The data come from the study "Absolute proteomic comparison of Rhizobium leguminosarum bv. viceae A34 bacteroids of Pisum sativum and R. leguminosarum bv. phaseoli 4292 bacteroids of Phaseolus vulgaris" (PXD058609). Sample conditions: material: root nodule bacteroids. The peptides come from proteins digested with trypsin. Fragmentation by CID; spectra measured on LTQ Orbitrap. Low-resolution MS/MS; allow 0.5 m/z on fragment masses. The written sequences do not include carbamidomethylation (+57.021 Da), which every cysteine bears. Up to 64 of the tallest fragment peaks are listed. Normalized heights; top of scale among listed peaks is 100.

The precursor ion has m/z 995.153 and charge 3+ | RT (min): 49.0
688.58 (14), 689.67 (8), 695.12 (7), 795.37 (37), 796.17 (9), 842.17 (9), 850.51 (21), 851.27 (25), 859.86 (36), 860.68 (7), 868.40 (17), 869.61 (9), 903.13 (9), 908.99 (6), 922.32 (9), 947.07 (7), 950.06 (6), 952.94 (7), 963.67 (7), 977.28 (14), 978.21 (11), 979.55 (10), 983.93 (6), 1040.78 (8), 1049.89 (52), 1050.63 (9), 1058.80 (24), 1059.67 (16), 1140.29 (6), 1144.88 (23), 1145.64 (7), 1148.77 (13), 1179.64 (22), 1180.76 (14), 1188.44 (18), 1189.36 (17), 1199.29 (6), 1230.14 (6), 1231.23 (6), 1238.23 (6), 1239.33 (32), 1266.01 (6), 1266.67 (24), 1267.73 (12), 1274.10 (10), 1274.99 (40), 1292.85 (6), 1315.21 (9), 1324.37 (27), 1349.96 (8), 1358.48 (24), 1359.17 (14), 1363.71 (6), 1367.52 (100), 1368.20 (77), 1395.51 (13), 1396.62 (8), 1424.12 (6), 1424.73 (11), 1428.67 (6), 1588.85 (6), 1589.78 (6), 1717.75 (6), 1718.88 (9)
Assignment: HLSVATSGDEPGDEPKALSECDVKSNIK
Confidence in the match: near certain
Other possibilities: none
PTMs: only the fixed ones | Intensity explained: 48% | Bond coverage: 14 of 27 | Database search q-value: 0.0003 | Source protein: Nitrogenase molybdenum-iron protein alpha chain (GGE66_006888, A0A7X0A164) | Location: 34-61 | Precursor neutral mass: 2982.437 Da | Residues whose order the peaks leave open: S3-V4, A5-T6, G8-D9, E10-D13, P15-K16, S19-E20, C21-D22, V23-K24, S25-K28
Peak identities: y6 = 688.58 | y8 = 963.67 | y10 = 1179.64 | y11 = 1292.85 | y12 = 1363.71 | y14 = 1588.85 | y14(2+) = 795.37 | y15 = 1717.75 | y15(2+) = 859.86 | y19(2+) = 1058.80 | y21(2+) = 1144.88 | y22(2+) = 1188.44 | y24(2+) = 1274.10 | y26(2+) = 1367.52 | y27(2+) = 1424.12 | b9 = 868.40 | b13 = 1266.67 | b14 = 1395.51 | b18(2+) = 903.13 | b22(2+) = 1148.77 | b24(3+) = 842.17 | b10-H2O = 979.55 | b9-H2O or y15-H2O(2+) = 850.51 | y6+i = 689.67 | y10+i = 1180.76 | b13+i = 1267.73 | b14+i = 1396.62 | y14+i = 1589.78